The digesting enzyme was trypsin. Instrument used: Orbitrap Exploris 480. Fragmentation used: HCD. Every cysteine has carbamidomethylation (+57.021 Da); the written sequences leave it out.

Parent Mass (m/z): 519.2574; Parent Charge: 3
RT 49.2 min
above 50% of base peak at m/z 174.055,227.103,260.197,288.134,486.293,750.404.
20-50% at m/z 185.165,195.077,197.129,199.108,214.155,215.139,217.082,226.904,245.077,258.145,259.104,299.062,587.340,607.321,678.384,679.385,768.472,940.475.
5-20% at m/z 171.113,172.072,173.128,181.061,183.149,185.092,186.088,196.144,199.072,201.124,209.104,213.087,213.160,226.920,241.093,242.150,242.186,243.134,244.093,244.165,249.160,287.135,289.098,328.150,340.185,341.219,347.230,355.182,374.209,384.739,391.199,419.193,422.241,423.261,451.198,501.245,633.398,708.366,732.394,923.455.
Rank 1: VIQCFAETGQFQK
Confidence: 90%
Mods: only the fixed ones
Formula: C69H106N18O21S
Monoisotopic mass: 1554.7501 Da
Precursor error: +0.2 ppm
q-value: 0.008
Explained peaks: {"a2": 185.165, "b2": 213.160, "y2-NH3": 258.145, "b3": 341.219, "y3": 422.241, "b4": 501.245, "y5": 607.321, "y6": 708.366}